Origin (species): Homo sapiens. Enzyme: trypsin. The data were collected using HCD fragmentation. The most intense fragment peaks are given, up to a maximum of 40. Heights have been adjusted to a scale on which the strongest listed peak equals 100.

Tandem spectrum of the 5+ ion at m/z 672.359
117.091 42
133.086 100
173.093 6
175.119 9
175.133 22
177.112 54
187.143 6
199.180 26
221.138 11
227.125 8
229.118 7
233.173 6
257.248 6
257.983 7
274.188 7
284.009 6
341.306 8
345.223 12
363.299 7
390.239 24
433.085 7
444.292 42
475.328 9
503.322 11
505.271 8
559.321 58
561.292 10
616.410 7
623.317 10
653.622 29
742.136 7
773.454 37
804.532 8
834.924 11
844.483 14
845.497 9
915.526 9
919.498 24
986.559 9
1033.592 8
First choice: LLYLLDGMLDGQVNSGIAATPASAAAATLDVAVR
Match probability: 90%
Could also be: none
Bond coverage: 13 of 33 | Protein's organism: Homo sapiens | Precursor neutral mass: 3356.759 Da
Assignments:
| m/z | ion |
|---|---|
| 173.093 | AT internal |
| 175.119 | y1 |
| 199.180 | a2 |
| 229.118 | LD internal |
| 274.188 | y2 |
| 345.223 | y3 |
| 390.239 | b3 |
| 444.292 | y4 |
| 475.328 | a4 |
| 503.322 | b4 |
| 559.321 | y5 |
| 616.410 | b5 |
| 773.454 | y7 |
| 844.483 | y8 |
| 915.526 | y9 |
| 919.498 | b8 |
| 986.559 | y10 |